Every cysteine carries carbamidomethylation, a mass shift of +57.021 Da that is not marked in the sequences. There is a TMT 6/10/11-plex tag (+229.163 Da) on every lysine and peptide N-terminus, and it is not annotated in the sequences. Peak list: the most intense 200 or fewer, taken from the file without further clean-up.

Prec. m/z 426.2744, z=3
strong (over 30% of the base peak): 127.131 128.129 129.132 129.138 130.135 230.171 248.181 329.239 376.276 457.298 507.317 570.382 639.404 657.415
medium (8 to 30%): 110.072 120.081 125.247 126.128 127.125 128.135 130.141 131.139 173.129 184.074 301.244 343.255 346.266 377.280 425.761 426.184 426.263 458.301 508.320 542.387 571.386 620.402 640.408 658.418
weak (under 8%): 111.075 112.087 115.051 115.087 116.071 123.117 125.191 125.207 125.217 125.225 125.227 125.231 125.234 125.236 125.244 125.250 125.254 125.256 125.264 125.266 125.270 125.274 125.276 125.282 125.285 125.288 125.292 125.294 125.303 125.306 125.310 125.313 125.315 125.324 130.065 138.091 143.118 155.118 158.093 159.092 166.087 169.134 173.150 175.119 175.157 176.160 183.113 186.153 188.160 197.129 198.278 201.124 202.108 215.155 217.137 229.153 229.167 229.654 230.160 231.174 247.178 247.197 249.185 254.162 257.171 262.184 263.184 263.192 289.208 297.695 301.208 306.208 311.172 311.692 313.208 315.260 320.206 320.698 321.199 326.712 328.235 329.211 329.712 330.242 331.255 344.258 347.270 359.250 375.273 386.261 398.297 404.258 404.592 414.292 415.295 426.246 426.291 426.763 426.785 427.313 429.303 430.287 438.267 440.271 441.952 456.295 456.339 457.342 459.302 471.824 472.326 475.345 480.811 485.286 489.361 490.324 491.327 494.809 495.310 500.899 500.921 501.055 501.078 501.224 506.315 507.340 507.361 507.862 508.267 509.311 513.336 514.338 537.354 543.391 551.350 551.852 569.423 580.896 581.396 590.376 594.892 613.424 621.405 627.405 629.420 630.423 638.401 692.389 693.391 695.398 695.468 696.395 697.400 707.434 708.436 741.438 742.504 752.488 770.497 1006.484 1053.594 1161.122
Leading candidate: VQLSIMK (confident)
Molecular formula: C52[13C]8H107N11[15N]2O14S
Share of listed intensity explained: 63%
Bond coverage: 6 of 6
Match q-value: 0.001
Measured neutral mass: 1275.801 Da
Stretches of unproven order: none
Ions assigned: 126.128 -> reporter; 127.125 -> reporter; 127.131 -> reporter; 128.129 -> reporter; 128.135 -> reporter; 129.132 -> reporter; 129.138 -> reporter; 130.135 -> reporter; 130.141 -> reporter; 131.139 -> reporter; 173.129 -> LS-CO internal; 183.113 -> LS-H2O internal; 201.124 -> LS internal; 230.171 -> whole tag; 231.174 -> whole tag iso1; 254.162 -> y2^2+; 301.244 -> a1; 329.239 -> b1; 330.242 -> b1 iso1; 359.250 -> y1-NH3; 376.276 -> y1; 377.280 -> y1 iso1; 429.303 -> a2; 440.271 -> b2-NH3; 457.298 -> b2; 458.301 -> b2 iso1; 459.302 -> b2 iso2; 507.317 -> y2; 542.387 -> a3; 543.391 -> a3 iso1; 570.382 -> b3; 571.386 -> b3 iso1; 620.402 -> y3; 621.405 -> y3 iso1; 629.420 -> a4; 630.423 -> a4 iso1; 639.404 -> b4-H2O; 640.408 -> b4-H2O iso1; 657.415 -> b4; 658.418 -> b4 iso1; 707.434 -> y4; 708.436 -> y4 iso1; 742.504 -> a5; 752.488 -> b5-H2O; 770.497 -> b5

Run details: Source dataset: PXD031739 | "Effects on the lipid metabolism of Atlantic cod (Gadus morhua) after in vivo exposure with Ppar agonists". Taxonomy: Gadus morhua. The peptides come from proteins digested with trypsin. Fragmentation: HCD; instrument: Q Exactive.